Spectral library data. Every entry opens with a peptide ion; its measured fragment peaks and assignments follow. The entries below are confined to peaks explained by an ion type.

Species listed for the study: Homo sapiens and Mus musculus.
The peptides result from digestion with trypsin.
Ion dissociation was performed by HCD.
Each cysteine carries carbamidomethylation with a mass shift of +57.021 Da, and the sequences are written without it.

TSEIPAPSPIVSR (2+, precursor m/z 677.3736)
(102.056, 15) <immonium E>; (141.102, 7) <int(PA-CO)>;
(157.097, 4) <int(PS-CO)>; (161.092, 3) <a2>;
(169.097, 9) <int(PA)>; (171.077, 16) <b2-H2O>;
(175.119, 6) <y1>; (185.093, 3) <int(PS)>;
(189.087, 9) <b2>; (215.139, 16) <int(EI-CO)>;
(225.123, 4) <int(EI-H2O)>; (243.134, 5) <int(EI)>;
(300.119, 43) <b3-H2O>; (318.130, 38) <b3>;
(378.224, 9) <y7++>; (403.219, 6) <a4>;
(413.203, 2) <b4-H2O>; (431.215, 5) <b4>;
(462.270, 5) <y9++>; (571.359, 4) <y5>;
(755.443, 17) <y7>; (826.485, 4) <y8>;
(923.531, 100) <y9>
Estimated probability: 0.99